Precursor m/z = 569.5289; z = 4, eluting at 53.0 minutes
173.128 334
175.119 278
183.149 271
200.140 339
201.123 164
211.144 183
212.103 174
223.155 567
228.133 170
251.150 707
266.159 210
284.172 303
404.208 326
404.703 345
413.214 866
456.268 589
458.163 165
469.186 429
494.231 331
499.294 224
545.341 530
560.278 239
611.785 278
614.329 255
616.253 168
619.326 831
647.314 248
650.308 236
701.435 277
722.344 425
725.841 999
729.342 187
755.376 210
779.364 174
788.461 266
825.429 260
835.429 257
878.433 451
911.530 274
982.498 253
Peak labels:
| m/z | ion |
|---|---|
| 284.172 | y2 |
| 499.294 | y4 |
| 614.329 | y5 |
| 825.429 | y7 |
| 413.214 | y7++ |
| 251.150 | b2 |
| 494.231 | b4 |
| 722.344 | b6 |
| 835.429 | b7 |
| 982.498 | b8 |
| 560.278 | b9++ |
| 611.785 | b10++ |
| 725.841 | b12++ |
| 266.159 | y2-H2O |
| 404.208 | y7-H2O++ |
| 404.703 | y7-NH3++ |
| 223.155 | a2 |
| 200.140 | int(LN-CO) |
| 212.103 | int(PN) |
| 228.133 | int(LN) |
| 469.186 | int(HCID) |
Putative peptide: HLNEIDLFHCIDPNDSKHK (almost certain)
Monoisotopic mass: 2274.0852 Da; Intensity explained: 58%; Bond coverage: 11 of 18; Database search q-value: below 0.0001; Source protein: Prostaglandin E synthase 3 (PTGES3, Q15185); Measured neutral mass: 2274.086 Da; Order not fixed by the main ion series: H1-L2, N3-E4, I5-D6, I11-D12, P13-N14, S16-K17, H18-K19

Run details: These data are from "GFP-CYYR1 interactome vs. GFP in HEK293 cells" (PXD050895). Species: Homo sapiens. The sample: strain: HEK293; material: cell lysate; extract: GFP-Trap affinity pull-down. Enzymatic digestion was performed using trypsin. The peptide ions were fragmented by HCD; the mass spectrometer was Q Exactive HF-X.